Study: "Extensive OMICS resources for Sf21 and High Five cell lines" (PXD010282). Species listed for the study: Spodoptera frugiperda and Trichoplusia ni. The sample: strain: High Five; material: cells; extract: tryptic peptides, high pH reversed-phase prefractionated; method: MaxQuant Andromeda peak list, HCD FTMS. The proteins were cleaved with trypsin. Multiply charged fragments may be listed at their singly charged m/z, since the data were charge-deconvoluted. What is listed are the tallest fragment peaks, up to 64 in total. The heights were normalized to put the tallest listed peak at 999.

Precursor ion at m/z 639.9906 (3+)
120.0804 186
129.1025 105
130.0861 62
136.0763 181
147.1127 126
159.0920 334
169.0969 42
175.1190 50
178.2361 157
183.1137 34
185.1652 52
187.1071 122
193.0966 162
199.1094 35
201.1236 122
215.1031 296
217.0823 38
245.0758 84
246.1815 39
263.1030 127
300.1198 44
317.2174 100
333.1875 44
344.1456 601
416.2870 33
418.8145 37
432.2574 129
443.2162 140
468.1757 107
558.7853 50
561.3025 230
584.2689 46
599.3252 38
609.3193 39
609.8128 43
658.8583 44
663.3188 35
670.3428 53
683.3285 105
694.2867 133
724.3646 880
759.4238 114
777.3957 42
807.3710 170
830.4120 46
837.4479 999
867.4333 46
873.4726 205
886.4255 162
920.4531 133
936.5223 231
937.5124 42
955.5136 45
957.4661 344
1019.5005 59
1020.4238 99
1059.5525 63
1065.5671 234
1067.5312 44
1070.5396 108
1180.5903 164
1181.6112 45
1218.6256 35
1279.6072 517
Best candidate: QGSETVVFLATDHTVEGK
Estimated probability: 90%
Alternatives: none in contention
Monoisotopic mass: 1916.9480 Da
Precursor mass error: +1.0 ppm
Share of listed intensity explained: 17%
Cleavages seen: 7 of 17
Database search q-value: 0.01
Protein: Retinol dehydrogenase 14-like (LOC113494533, A0A7E5VK97)
Protein's organism: Trichoplusia ni
Observed mass: 1916.950 Da
Order not fixed by the main ion series: Q1-V6, T11-D12, H13-G17
Assignments: 120.0804 imm F, 129.1025 y1-H2O, 130.0861 y1-NH3, 147.1127 y1, 187.1071 y2-NH3, 584.2689 b6-H2O, 609.3193 y11++, 658.8583 y12++, 670.3428 y6, 683.3285 b7-H2O, 830.4120 b8-H2O, 886.4255 y8, 957.4661 y9, 1070.5396 y10